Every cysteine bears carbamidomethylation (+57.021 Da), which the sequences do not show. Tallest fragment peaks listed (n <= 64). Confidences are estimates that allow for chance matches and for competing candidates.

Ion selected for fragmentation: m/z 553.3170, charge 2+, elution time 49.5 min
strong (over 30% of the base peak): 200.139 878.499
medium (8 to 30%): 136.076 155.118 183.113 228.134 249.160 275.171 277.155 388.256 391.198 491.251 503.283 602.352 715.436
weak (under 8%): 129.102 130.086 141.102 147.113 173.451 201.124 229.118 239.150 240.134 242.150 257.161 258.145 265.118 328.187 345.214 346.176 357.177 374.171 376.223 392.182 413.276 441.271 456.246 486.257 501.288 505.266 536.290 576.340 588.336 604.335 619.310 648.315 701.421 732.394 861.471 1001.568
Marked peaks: y1 = 147.113, y2 = 275.171, y3 = 388.256, y4 = 503.283, y5 = 602.352, y6 = 715.436, y7 = 878.499, b2 = 228.134, b3 = 391.198, y1-H2O = 129.102, y1-NH3 = 130.086, y2-H2O = 257.161, y2-NH3 = 258.145, y4-NH3 = 486.257, y7-NH3 = 861.471, b3-NH3 = 374.171, a2 = 200.139, int(DL-CO) = 201.124, int(DL) = 229.118, int(LQ) = 242.150, int(IY-CO) = 249.160, int(IY) = 277.155, int(IVD) = 328.187, int(DLQ) = 357.177, int(YIV) = 376.223, int(IVDL) = 441.271, int(VDLQ) = 456.246, int(YIVD) = 491.251, imm. Y = 136.076
ID: NIYIVDLQK
Probability: 0.99
Lower-ranked matches: none found
Modified residues: none
Chemical formula: C51H84N12O15
Calculated mass: 1104.6179 Da
Precursor error: +1.4 ppm
Bonds covered: 7 of 8
Protein: Small ribosomal subunit protein uS2 (rpsB, A0AA86AL40)
Position in protein: 35-43
Measured neutral mass: 1104.619 Da
Residues the ladder does not order: N1-I2

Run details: Species in the dataset: Sulfurospirillum multivorans and Sulfurospirillum cavolei NBRC 109482. Digestion was done with trypsin. The spectra come from Orbitrap Fusion, and fragmentation was by HCD.